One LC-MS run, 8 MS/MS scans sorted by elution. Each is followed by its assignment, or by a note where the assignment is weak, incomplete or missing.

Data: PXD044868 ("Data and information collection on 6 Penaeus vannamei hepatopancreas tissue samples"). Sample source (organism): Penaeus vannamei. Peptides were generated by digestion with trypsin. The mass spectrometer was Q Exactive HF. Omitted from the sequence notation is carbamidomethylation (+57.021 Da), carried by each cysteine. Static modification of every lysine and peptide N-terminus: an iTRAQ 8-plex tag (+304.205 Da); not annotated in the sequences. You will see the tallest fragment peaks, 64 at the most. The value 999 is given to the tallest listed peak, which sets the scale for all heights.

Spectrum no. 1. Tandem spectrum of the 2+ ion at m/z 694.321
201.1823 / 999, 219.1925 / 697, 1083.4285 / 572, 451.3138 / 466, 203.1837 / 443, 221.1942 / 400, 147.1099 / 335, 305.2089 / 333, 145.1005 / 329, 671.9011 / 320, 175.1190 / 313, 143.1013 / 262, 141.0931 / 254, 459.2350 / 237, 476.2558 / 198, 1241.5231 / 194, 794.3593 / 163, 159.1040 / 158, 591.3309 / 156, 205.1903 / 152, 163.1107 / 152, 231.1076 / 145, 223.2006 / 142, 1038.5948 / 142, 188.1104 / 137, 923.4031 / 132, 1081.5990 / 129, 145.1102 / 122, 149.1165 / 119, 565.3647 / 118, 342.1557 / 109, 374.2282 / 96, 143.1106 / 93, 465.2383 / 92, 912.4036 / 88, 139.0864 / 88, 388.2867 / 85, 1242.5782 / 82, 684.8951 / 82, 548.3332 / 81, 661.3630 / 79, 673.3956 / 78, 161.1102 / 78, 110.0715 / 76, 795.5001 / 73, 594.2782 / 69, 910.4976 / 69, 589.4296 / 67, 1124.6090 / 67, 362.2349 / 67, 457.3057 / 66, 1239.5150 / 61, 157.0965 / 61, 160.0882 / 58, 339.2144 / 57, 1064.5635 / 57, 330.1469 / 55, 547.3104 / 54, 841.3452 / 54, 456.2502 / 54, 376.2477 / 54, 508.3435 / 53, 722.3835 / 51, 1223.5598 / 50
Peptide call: CESCAPGFR (prob. 0.65)
Precursor neutral mass: 1386.627 Da
Fragment matches: y1+ (175.1190) | whole tag (305.2089) | y4-NH3+ (459.2350) | b1+ (465.2383) | y4+ (476.2558) | b2+ (594.2782) | y7+ (794.3593) | b4+ (841.3452) | b5+ (912.4036) | y8+ (923.4031)

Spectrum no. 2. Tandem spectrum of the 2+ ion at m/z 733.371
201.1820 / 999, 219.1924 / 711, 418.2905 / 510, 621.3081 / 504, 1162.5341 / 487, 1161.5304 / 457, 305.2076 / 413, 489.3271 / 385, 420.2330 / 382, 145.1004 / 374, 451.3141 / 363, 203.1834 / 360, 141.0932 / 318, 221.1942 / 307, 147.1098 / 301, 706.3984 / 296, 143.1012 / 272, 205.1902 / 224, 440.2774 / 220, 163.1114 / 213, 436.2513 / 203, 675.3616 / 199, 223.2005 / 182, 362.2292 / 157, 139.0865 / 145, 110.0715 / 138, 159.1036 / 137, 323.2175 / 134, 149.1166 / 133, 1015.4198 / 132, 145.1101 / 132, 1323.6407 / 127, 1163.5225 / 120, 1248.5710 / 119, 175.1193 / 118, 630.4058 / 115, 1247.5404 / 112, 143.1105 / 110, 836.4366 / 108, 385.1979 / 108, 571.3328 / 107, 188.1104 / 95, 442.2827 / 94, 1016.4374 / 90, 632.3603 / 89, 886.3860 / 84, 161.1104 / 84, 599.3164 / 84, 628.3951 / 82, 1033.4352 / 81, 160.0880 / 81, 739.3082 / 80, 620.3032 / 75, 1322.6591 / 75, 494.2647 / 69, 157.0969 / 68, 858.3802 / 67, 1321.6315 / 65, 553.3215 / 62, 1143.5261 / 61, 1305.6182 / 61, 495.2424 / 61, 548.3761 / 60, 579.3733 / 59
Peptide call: GCCGFEK (prob. 0.45)
Precursor neutral mass: 1464.727 Da
Fragment matches: whole tag (305.2076) | b1+ (362.2292) | y1+ (451.3141) | a2+ (494.2647) | b4+ (739.3082) | a5+ (858.3802) | b5+ (886.3860) | b6+ (1015.4198)

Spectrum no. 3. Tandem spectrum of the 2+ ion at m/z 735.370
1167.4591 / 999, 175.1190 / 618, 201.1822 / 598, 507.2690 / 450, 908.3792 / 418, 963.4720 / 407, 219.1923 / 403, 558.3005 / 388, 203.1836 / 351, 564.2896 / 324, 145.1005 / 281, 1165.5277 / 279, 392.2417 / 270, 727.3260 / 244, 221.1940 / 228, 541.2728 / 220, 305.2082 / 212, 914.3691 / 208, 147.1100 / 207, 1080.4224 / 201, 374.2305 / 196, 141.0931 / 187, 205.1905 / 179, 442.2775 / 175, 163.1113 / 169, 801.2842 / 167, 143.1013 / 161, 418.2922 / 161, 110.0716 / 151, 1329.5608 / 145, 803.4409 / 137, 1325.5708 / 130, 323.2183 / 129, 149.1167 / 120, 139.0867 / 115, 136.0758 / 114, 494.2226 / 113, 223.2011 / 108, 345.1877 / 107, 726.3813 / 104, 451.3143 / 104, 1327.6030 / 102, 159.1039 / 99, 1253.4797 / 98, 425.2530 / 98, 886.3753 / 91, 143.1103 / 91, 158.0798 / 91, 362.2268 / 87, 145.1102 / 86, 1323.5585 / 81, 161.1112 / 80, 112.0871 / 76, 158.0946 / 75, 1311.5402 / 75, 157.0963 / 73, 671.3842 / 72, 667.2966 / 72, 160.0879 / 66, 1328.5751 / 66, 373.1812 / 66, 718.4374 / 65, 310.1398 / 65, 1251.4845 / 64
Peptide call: SN(deam)CPTYPLGR (prob. 0.99)
Modifications: deamidation on N2 | Backbone bonds with an ion: 5 of 9 | Protein match: Pacifastin light chain (C7M84_012148, A0A423SZH0) | Protein positions: 1004-1013 | Precursor neutral mass: 1468.725 Da
Fragment matches: immonium R-NH3 (112.0871) | immonium Y (136.0758) | y1-NH3+ (158.0946) | y1+ (175.1190) | y6-NH3++ (345.1877) | b1+ (392.2417) | y4-NH3+ (425.2530) | y4+ (442.2775) | b2+ (507.2690) | b3+ (667.2966) | y7+ (803.4409) | y8+ (963.4720)

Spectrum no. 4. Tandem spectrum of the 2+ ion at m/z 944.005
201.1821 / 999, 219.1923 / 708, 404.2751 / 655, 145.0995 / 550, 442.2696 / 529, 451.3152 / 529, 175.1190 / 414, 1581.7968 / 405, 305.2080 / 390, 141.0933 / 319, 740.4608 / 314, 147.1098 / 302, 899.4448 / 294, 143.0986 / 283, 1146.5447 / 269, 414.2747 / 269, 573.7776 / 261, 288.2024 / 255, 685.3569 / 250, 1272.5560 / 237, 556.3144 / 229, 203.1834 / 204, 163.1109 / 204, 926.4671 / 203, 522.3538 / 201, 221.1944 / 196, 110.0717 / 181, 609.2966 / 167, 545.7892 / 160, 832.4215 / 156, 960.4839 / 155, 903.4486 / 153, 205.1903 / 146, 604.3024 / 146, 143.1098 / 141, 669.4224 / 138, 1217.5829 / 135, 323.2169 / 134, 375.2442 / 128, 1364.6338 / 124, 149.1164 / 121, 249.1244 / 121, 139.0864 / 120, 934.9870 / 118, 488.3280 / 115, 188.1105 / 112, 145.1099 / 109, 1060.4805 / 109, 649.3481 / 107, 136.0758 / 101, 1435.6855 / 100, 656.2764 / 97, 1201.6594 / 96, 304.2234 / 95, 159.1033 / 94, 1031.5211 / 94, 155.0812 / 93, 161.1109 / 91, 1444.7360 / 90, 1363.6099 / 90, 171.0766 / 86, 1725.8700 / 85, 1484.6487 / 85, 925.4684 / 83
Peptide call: HNEFQADAFAK isolated at M+1 (prob. 0.99)
Modifications: only the fixed ones | Backbone bonds with an ion: 10 of 10 | Protein match: CAAX prenyl protease (C7M84_012964, A0A423SXJ3) | Protein positions: 398-408 | Precursor neutral mass: 1885.995 Da (M+1 peak)
Fragment matches: immonium H (110.0717) | a1+ (414.2747) | b1+ (442.2696) | y1+ (451.3152) | y2+ (522.3538) | b2+ (556.3144) | b7++ (573.7776) | b8++ (609.2966) | y3+ (669.4224) | b3+ (685.3569) | y4+ (740.4608) | b4+ (832.4215) | parent-NH3++ (934.9870) | b5+ (960.4839) | b6+ (1031.5211) | b7+ (1146.5447) | y8+ (1201.6594) | b8+ (1217.5829) | b10+ (1435.6855) | y10+ (1444.7360)

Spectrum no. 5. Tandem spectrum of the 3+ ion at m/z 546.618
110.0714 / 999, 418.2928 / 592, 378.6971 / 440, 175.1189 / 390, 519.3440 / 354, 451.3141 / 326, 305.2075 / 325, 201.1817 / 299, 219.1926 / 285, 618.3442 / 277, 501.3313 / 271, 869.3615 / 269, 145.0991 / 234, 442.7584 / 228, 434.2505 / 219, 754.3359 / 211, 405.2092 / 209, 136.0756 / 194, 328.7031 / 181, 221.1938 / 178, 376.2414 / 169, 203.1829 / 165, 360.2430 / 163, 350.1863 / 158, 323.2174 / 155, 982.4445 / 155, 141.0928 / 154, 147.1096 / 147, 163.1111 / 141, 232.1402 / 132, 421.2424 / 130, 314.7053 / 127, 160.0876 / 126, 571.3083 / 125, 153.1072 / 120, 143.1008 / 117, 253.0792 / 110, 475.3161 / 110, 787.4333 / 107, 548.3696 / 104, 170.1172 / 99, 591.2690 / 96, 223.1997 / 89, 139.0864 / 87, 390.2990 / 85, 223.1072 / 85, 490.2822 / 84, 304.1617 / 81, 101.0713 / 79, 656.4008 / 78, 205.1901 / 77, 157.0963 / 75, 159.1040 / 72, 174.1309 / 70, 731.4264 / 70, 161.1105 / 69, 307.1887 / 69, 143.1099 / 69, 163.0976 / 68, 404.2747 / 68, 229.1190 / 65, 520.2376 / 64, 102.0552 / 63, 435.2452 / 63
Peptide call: LTHLDYADTER (prob. 0.99)
Modifications: only the fixed ones | Backbone bonds with an ion: 10 of 10 | Precursor neutral mass: 1636.832 Da | Specificity: one end was not made by the enzyme
Fragment matches: immonium E (102.0552) | immonium H (110.0714) | immonium Y (136.0756) | y1+ (175.1189) | internal-LD (229.1190) | y2+ (304.1617) | b3++ (328.7031) | b4-H2O++ (376.2414) | a1+ (390.2990) | y3+ (405.2092) | b1+ (418.2928) | b5++ (442.7584) | b2-H2O+ (501.3313) | b2+ (519.3440) | y4+ (520.2376) | y5+ (591.2690) | b3+ (656.4008) | y6+ (754.3359) | y7+ (869.3615) | y8+ (982.4445)

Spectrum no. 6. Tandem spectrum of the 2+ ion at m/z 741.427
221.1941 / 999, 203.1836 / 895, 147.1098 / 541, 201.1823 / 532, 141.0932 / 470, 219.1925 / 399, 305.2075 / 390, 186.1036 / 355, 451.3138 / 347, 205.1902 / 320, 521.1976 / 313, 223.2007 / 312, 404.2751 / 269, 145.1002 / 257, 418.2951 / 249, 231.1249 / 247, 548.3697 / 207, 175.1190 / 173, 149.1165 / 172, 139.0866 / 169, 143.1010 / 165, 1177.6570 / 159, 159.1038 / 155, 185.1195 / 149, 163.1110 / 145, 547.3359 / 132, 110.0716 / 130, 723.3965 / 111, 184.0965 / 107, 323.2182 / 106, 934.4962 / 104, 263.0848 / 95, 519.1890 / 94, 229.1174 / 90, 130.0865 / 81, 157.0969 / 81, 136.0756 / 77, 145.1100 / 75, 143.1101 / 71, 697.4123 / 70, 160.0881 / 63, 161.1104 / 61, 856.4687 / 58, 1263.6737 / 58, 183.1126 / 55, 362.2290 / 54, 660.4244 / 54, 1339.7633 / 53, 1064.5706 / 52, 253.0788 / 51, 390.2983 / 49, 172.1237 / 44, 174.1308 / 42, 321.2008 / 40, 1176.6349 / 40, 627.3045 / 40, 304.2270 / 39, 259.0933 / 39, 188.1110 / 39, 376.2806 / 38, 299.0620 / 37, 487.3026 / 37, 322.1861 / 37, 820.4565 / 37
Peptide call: LELCNPK (prob. 0.85)
Modifications: only the fixed ones | Backbone bonds with an ion: 6 of 6 | Protein match: 15-oxoprostaglandin 13-reductase (C7M84_010563, A0A3R7QLD0) | Protein positions: 90-96 | Precursor neutral mass: 1480.839 Da | Specificity: one end was not made by the enzyme
Fragment matches: a1+ (390.2983) | b1+ (418.2951) | y1+ (451.3138) | b2+ (547.3359) | y2+ (548.3697) | b3+ (660.4244) | b4+ (820.4565) | b5+ (934.4962) | y6+ (1064.5706)

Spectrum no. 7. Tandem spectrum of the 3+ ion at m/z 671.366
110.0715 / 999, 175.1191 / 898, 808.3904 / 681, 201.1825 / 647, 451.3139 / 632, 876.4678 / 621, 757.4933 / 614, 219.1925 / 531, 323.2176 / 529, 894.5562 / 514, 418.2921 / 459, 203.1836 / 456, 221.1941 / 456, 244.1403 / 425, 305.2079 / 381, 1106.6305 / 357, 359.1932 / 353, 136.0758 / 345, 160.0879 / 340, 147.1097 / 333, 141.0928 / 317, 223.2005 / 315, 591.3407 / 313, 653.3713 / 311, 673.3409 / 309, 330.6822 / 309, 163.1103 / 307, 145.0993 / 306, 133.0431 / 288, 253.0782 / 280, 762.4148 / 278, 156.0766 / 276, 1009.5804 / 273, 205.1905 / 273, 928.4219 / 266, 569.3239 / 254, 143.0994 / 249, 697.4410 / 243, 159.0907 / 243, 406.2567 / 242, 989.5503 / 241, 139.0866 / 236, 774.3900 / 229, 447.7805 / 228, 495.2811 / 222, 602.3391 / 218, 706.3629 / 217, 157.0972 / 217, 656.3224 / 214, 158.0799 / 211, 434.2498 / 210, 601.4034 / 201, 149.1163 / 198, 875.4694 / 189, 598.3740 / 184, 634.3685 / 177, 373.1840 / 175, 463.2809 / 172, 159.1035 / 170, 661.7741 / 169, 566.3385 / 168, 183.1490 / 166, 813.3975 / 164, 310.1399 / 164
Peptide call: TGQCGPPN(deam)HGVLVTLR isolated at M+1 (prob. 0.85)
Modifications: deamidation on N8 | Backbone bonds with an ion: 10 of 15 | Protein match: long-chain-fatty-acid--CoA ligase (C7M84_008996, A0A3R7PP12) | Protein positions: 316-331 | Precursor neutral mass: 2011.076 Da (M+1 peak)
Fragment matches: immonium H (110.0715) | immonium C(cam) (133.0431) | y1+ (175.1191) | internal-PPN(deam) (310.1399) | b1+ (406.2567) | y8++ (447.7805) | b2+ (463.2809) | b3+ (591.3407) | y5+ (601.4034) | y7+ (757.4933) | b5+ (808.3904) | y8+ (894.5562) | y9+ (1009.5804) | y10+ (1106.6305)

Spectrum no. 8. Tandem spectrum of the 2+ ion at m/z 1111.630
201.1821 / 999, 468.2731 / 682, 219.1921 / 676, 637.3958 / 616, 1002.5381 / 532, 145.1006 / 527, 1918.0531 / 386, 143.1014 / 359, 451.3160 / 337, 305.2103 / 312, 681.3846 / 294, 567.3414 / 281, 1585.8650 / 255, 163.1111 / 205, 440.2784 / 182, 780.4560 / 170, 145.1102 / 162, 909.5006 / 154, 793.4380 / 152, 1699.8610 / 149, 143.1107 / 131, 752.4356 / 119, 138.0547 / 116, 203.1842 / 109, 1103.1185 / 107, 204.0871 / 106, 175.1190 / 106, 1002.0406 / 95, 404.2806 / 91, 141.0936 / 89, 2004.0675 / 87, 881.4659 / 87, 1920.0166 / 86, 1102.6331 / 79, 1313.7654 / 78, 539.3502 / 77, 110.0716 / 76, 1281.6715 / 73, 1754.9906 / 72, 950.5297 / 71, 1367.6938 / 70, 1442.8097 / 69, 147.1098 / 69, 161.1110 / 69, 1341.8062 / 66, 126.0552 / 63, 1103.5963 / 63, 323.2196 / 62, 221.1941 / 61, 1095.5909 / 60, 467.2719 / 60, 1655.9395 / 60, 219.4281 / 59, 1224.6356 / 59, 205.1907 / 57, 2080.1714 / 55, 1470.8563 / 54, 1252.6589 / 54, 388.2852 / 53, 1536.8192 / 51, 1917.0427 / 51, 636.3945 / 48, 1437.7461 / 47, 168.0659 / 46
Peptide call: YVNVEKEDWK (prob. 0.99)
Modifications: only the fixed ones | Backbone bonds with an ion: 9 of 9 | Precursor neutral mass: 2221.245 Da | Specificity: one end was not made by the enzyme
Fragment matches: whole tag (305.2103) | a1+ (440.2784) | y1+ (451.3160) | b1+ (468.2731) | a2+ (539.3502) | b2+ (567.3414) | y2+ (637.3958) | b3+ (681.3846) | y3+ (752.4356) | b4+ (780.4560) | b8++ (793.4380) | y4+ (881.4659) | b5+ (909.5006) | parent-H2O++ (1102.6331) | parent-NH3++ (1103.1185) | y5+ (1313.7654) | b6+ (1341.8062) | y6+ (1442.8097) | b7+ (1470.8563) | b8+ (1585.8650) | y8+ (1655.9395) | y9+ (1754.9906)